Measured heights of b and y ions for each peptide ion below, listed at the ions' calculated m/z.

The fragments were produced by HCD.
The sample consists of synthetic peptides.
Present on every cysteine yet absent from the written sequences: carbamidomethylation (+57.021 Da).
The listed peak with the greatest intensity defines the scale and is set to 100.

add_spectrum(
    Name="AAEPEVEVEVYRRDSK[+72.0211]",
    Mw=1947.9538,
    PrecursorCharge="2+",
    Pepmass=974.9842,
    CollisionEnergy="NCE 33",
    ions=[(498.219,100,"b5"),(369.177,92,"b4"),(272.124,75,"b3"),(995.527,58,"y7"),(1223.638,39,"y9"),(1451.749,34,"y11"),(1580.792,12,"y12"),(954.441,7,"b9"),(612.323,4,"y9^2"),(143.081,4,"b2")]
)

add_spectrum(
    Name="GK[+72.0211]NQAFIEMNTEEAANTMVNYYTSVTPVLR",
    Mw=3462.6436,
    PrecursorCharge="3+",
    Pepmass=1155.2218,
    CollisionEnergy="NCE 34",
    ions=[(1035.583,100,"y9"),(484.324,94,"y4"),(1312.690,83,"y11"),(872.520,73,"y8"),(585.372,69,"y5"),(1411.758,53,"y12"),(771.472,50,"y7"),(258.145,42,"b2"),(175.119,41,"y1"),(1198.647,40,"y10"),(1542.798,22,"y13"),(684.440,20,"y6"),(372.188,19,"b3"),(571.283,17,"b5"),(831.436,16,"b7"),(288.203,12,"y2"),(500.246,11,"b4"),(1643.846,10,"y14"),(718.352,10,"b6"),(1757.889,10,"y15"),(960.479,5,"b8"),(1828.926,5,"y16"),(387.271,3,"y3"),(1899.963,3,"y17"),(286.145,2,"b5^2")]
)

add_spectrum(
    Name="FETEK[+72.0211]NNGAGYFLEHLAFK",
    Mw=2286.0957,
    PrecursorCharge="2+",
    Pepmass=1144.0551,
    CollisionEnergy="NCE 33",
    ions=[(277.118,100,"b2"),(615.361,78,"y5"),(365.218,54,"y3"),(1224.641,52,"y10"),(1352.700,48,"y12"),(294.181,47,"y2"),(478.302,43,"y4"),(744.404,43,"y6"),(378.166,38,"b3"),(1580.786,38,"y14"),(1004.556,37,"y8"),(147.113,36,"y1"),(1466.743,35,"y13"),(857.488,33,"y7"),(1295.678,15,"y11"),(1167.620,12,"y9"),(821.368,12,"b6"),(1780.902,10,"y15")]
)

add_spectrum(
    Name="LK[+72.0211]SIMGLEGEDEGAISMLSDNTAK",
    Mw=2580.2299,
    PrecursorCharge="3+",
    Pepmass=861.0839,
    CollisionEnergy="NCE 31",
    ions=[(966.456,100,"y9"),(635.299,73,"y6"),(314.207,65,"b2"),(748.384,43,"y7"),(401.239,32,"b3"),(1079.540,26,"y10"),(147.113,25,"y1"),(815.470,24,"b7"),(879.424,24,"y8"),(623.305,20,"b11^2"),(440.216,20,"y8^2"),(1207.599,19,"y12"),(514.324,18,"b4"),(433.241,15,"y4"),(548.267,15,"y5"),(944.512,15,"b8"),(218.150,14,"y2"),(201.123,10,"b3^2"),(645.364,9,"b5"),(702.385,9,"b6"),(1234.580,7,"y23^2"),(319.198,6,"y3"),(540.274,6,"y10^2"),(808.398,5,"b15^2"),(1001.534,5,"b9"),(501.270,3,"b9^2"),(1150.577,3,"y11"),(1374.646,2,"b12"),(1130.576,1,"b10"),(1502.704,1,"b14"),(726.338,1,"y14^2")]
)

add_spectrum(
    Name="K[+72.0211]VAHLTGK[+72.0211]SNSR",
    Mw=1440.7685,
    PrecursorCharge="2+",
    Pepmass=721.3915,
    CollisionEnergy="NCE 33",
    ions=[(1142.591,100,"y10"),(821.411,94,"y7"),(934.495,70,"y8"),(1071.554,61,"y9"),(720.363,44,"y6"),(536.281,31,"y9^2"),(621.372,29,"b5"),(300.192,28,"b2"),(508.288,27,"b4"),(571.799,25,"y10^2"),(371.229,24,"b3")]
)

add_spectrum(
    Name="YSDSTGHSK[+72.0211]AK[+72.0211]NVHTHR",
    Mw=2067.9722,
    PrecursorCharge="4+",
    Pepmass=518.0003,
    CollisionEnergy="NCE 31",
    ions=[(635.977,100,"y16^3"),(606.966,59,"y15^3"),(517.778,51,"y8^2"),(175.119,42,"y1"),(550.284,33,"y4"),(568.624,27,"y14^3"),(251.103,22,"b2"),(413.226,20,"y3"),(758.392,18,"y12^2"),(661.352,16,"y10^2"),(275.646,13,"y4^2"),(486.924,12,"y11^3"),(539.613,11,"y13^3"),(505.931,10,"y12^3"),(763.396,9,"y6"),(312.178,8,"y2"),(808.916,6,"y13^2"),(617.836,6,"y9^2"),(649.353,6,"y5"),(325.180,5,"y5^2"),(852.432,4,"y14^2"),(482.260,4,"y7^2"),(729.882,4,"y11^2"),(366.130,4,"b3"),(1034.549,3,"y8"),(963.512,3,"y7"),(436.202,3,"b11^3"),(382.202,2,"y6^2"),(207.116,1,"y3^2"),(909.946,1,"y15^2"),(441.237,1,"y10^3"),(374.648,1,"b7^2"),(1234.665,1,"y9")]
)

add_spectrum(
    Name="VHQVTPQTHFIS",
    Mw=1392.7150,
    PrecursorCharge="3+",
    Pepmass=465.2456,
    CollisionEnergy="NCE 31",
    ions=[(237.135,100,"b2"),(464.262,99,"b4"),(365.193,93,"b3"),(106.050,91,"y1"),(110.071,61,"imm H"),(283.158,52,"b5^2"),(644.844,49,"b11^2"),(588.301,44,"b10^2"),(829.420,43,"y7"),(565.309,35,"b5"),(514.767,34,"b9^2"),(604.309,28,"y5"),(366.202,19,"y3"),(219.134,17,"y2"),(515.272,17,"y9^2"),(415.214,12,"y7^2"),(503.261,10,"y4"),(891.468,8,"b8"),(579.301,6,"y10^2"),(732.367,5,"y6"),(790.421,2,"b7"),(662.362,2,"b6"),(1028.527,1,"b9"),(119.071,1,"b2^2"),(1029.536,1,"y9"),(232.634,1,"b4^2"),(331.685,1,"b6^2"),(395.714,1,"b7^2"),(1175.596,1,"b10")]
)